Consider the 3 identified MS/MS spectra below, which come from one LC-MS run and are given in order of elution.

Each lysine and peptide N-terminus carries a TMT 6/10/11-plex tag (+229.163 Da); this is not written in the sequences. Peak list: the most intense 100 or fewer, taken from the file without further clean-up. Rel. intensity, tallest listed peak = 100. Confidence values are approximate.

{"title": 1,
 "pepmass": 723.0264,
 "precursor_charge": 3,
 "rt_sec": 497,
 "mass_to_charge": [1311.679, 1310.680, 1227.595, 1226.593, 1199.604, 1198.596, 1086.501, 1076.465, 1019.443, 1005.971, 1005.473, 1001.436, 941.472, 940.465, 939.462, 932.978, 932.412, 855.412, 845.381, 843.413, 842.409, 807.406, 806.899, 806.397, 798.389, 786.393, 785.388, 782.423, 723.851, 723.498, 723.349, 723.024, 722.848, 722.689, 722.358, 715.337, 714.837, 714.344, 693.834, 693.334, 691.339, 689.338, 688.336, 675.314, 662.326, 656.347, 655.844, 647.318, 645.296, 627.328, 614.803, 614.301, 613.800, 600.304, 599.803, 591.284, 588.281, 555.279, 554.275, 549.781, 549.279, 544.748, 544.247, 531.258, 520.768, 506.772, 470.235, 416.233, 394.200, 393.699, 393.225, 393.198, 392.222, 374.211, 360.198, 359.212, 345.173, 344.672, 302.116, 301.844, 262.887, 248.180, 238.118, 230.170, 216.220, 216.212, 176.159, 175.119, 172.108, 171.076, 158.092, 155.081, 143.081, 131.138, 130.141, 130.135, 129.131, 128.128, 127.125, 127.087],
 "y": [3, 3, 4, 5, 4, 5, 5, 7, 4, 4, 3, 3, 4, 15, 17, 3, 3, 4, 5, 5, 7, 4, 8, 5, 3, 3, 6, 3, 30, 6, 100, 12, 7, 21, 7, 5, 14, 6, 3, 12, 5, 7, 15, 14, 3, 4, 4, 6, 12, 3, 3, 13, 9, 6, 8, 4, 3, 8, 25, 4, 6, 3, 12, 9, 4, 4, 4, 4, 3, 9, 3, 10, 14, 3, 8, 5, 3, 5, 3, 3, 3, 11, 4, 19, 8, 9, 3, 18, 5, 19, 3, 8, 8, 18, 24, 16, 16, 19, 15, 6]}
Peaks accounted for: 175.119 = y1 | 360.198 = y3 | 591.284 = y6 | 688.336 = y7 | 344.672 = y7 2+ | 785.388 = y8 | 393.198 = y8 2+ | 842.409 = y9 | 939.462 = y10 | 470.235 = y10 2+ | 520.768 = b9 2+ | 549.279 = b10 2+ | 1226.593 = b11 | 613.800 = b11 2+ | 662.326 = b12 2+ | 158.092 = y1-NH3 | 798.389 = b6-NH3 | 855.412 = b7-NH3 | 1198.596 = a11 | 722.358 = precursor 3+ | 230.170 = intact tag | 127.125 = tag reporter | 128.128 = tag reporter | 129.131 = tag reporter | 130.135 = tag reporter | 130.141 = tag reporter | 131.138 = tag reporter | 345.173 = y7 2+ isotope | 393.699 = y8 2+ isotope | 394.200 = y8 2+ 2nd isotope | 549.781 = b10 2+ isotope | 614.301 = b11 2+ isotope | 614.803 = b11 2+ 2nd isotope | 689.338 = y7 isotope | 722.689 = precursor 3+ isotope | 723.024 = precursor 3+ 2nd isotope | 786.393 = y8 isotope | 843.413 = y9 isotope | 940.465 = y10 isotope | 941.472 = y10 2nd isotope | 1199.604 = a11 isotope | 1227.595 = b11 isotope
Assignment: GDRGEAGPAGEPGPPGSSGQR via the M+2 peak
ID confidence: confident, 99%
Backbone bonds with an ion: 9 of 20

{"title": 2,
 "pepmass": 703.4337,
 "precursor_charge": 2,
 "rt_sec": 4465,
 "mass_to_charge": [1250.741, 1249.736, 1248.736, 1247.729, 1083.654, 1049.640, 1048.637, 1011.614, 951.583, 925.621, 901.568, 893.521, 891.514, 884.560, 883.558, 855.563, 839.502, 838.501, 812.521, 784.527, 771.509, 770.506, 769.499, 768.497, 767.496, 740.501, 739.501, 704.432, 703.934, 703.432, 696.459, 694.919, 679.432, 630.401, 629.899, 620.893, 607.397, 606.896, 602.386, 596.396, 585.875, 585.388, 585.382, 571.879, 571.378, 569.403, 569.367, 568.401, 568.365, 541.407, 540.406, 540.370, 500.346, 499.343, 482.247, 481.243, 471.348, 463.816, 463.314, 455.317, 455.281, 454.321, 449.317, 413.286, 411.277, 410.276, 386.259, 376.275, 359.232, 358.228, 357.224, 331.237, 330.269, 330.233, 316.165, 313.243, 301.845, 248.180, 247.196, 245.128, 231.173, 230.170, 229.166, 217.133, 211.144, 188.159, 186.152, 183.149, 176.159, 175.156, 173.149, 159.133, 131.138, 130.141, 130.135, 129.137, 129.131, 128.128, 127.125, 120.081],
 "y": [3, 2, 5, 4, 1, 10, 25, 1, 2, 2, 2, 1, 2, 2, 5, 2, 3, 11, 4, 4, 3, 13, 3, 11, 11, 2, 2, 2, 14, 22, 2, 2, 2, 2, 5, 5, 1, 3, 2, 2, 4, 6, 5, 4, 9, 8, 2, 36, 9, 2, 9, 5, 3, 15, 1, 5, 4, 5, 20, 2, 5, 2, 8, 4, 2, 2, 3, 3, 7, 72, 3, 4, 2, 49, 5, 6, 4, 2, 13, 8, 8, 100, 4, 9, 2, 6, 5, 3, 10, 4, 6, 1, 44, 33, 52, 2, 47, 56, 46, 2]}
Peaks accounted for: 481.243 = y4 | 838.501 = y5 | 951.583 = y6 | 1048.637 = y7 | 358.228 = b1 | 455.281 = b2 | 568.365 = b3 | 925.621 = b4 | 463.314 = b4 2+ | 620.893 = b7 2+ | 330.233 = a1 | 540.370 = a3 | 694.919 = precursor-NH3 2+ | 703.432 = precursor 2+ | 316.165 = int. PFA | 568.401 = int. PLK | 602.386 = int. KPF | 812.521 = int. PLKPF | 883.558 = int. PLKPFA | 120.081 = imm. F | 230.170 = intact tag | 127.125 = tag reporter | 128.128 = tag reporter | 129.131 = tag reporter | 129.137 = tag reporter | 130.135 = tag reporter | 130.141 = tag reporter | 131.138 = tag reporter | 231.173 = intact tag isotope | 331.237 = a1 isotope | 359.232 = b1 isotope | 463.816 = b4 2+ isotope | 482.247 = y4 isotope | 569.367 = b3 isotope | 569.403 = int. PLK isotope | 703.934 = precursor 2+ isotope | 704.432 = precursor 2+ 2nd isotope | 839.502 = y5 isotope | 884.560 = int. PLKPFA isotope | 1049.640 = y7 isotope
Assignment: QPLKPFAF
ID confidence: confident, 98%
Precursor mass error: -0.5 ppm
Backbone bonds with an ion: 5 of 7

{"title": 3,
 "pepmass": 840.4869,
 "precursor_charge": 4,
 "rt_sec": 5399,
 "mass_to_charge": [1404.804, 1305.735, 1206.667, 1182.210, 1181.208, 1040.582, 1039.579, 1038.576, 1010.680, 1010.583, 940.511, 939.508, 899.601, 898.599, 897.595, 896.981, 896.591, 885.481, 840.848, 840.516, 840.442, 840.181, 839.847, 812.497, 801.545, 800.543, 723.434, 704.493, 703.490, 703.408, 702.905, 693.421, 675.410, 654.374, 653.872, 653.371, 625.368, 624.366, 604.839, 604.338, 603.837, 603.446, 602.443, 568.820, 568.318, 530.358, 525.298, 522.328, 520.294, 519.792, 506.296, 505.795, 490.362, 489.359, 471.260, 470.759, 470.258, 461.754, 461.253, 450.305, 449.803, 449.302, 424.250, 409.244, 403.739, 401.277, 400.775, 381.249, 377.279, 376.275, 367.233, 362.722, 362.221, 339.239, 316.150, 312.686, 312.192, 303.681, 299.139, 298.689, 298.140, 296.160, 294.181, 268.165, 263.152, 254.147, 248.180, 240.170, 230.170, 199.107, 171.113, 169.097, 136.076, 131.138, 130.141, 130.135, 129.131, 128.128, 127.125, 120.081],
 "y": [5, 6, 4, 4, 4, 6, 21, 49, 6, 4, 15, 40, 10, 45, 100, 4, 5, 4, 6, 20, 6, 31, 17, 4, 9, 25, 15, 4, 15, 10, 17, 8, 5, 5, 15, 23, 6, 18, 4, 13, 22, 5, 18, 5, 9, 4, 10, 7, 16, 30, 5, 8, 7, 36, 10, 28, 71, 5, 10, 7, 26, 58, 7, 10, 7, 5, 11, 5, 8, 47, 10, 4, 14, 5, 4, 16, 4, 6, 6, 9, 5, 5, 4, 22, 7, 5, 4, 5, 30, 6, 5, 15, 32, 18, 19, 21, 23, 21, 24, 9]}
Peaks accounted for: 376.275 = y1 | 489.359 = y2 | 602.443 = y3 | 703.490 = y4 | 800.543 = y5 | 400.775 = y5 2+ | 897.595 = y6 | 449.302 = y6 2+ | 1010.680 = y7 | 424.250 = b2 | 525.298 = b3 | 263.152 = b3 2+ | 624.366 = b4 | 312.686 = b4 2+ | 723.434 = b5 | 362.221 = b5 2+ | 939.508 = b7 | 470.258 = b7 2+ | 1038.576 = b8 | 519.792 = b8 2+ | 568.318 = b9 2+ | 1206.667 = b10 | 603.837 = b10 2+ | 1305.735 = b11 | 653.371 = b11 2+ | 1404.804 = b12 | 702.905 = b12 2+ | 254.147 = b3-H2O 2+ | 303.681 = b4-H2O 2+ | 403.739 = b6-H2O 2+ | 461.253 = b7-H2O 2+ | 896.981 = b16-NH3 2+ | 1010.583 = a8 | 169.097 = int. PA | 171.113 = int. AV | 199.107 = int. PT | 268.165 = int. VPA | 294.181 = int. PTI-H2O | 296.160 = int. PPT | 298.140 = int. VTD-H2O | 312.192 = int. PTI | 316.150 = int. VTD | 367.233 = int. VPAV | 409.244 = int. IPPT | 471.260 = int. YIPP | 522.328 = int. PPTII | 120.081 = imm. F | 136.076 = imm. Y | 230.170 = intact tag | 127.125 = tag reporter | 128.128 = tag reporter | 129.131 = tag reporter | 130.135 = tag reporter | 130.141 = tag reporter | 131.138 = tag reporter | 362.722 = b5 2+ isotope | 377.279 = y1 isotope | 401.277 = y5 2+ isotope | 449.803 = y6 2+ isotope | 450.305 = y6 2+ 2nd isotope | 461.754 = b7-H2O 2+ isotope | 470.759 = b7 2+ isotope | 490.362 = y2 isotope | 520.294 = b8 2+ isotope | 568.820 = b9 2+ isotope | 603.446 = y3 isotope | 604.338 = b10 2+ isotope | 604.839 = b10 2+ 2nd isotope | 625.368 = b4 isotope | 653.872 = b11 2+ isotope | 654.374 = b11 2+ 2nd isotope | 703.408 = b12 2+ isotope | 704.493 = y4 isotope | 801.545 = y5 isotope | 898.599 = y6 isotope | 899.601 = y6 2nd isotope | 940.511 = b7 isotope | 1039.579 = b8 isotope | 1040.582 = b8 2nd isotope
Assignment: GHTVVTDVPAVVFNSGLVYYIPPTIIK via the M+1 peak
ID confidence: confident, 99%
Backbone bonds with an ion: 17 of 26

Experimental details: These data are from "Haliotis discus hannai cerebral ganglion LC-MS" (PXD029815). Sample organism: Haliotis discus hannai. Sample conditions: run type: fraction series; material: cerebral ganglion; time of day: 00:00 (group D) and 12:00 (group L) mixed in TMT set. Cleavage enzyme: trypsin. Instrument and fragmentation method: LTQ FT, HCD.